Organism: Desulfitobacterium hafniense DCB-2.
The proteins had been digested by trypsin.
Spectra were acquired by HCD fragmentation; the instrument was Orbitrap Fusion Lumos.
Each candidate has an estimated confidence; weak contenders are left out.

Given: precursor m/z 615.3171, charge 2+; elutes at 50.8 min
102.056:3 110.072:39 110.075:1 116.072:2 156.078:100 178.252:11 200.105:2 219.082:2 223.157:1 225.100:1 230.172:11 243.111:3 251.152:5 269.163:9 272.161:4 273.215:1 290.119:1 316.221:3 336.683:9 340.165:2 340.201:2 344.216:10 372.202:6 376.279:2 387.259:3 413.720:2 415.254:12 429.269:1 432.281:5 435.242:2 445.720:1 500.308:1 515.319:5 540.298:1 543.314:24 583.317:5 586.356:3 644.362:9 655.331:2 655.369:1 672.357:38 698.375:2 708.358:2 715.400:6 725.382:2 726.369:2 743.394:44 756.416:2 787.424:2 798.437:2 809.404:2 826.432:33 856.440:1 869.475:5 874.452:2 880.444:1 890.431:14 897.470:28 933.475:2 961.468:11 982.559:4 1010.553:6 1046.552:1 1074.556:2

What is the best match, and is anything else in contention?
1. [+229.1629]-NAQEAM[+15.9949]ALH	very high

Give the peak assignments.
156.078 y1 | 269.163 y2 | 340.201 y3 | 344.216 b1 | 415.254 b2 | 543.314 b3 | 672.357 b4 | 743.394 b5 | 890.431 b6 | 961.468 b7 | 1074.556 b8 | 251.152 y2-H2O | 655.331 b4-NH3 | 725.382 b5-H2O | 726.369 b5-NH3 | 826.432 b6-CH4SO | 897.470 b7-CH4SO | 1010.553 b8-CH4SO | 316.221 a1 | 387.259 a2 | 515.319 a3 | 644.362 a4 | 715.400 a5 | 933.475 a7 | 583.317 prec-CH4SO++ | 200.105 int AQ | 219.082 int AM[+15.9949] | 290.119 int AM[+15.9949]A | 102.056 imm. E | 110.072 imm. H | 230.172 tag ion

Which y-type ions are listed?
y1, y2 and y3.

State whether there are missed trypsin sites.
No missed sites.

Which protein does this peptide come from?
HicB-like antitoxin of toxin-antitoxin system domain-containing protein (Dhaf_1450, B8FNX8), residues 42 to 50.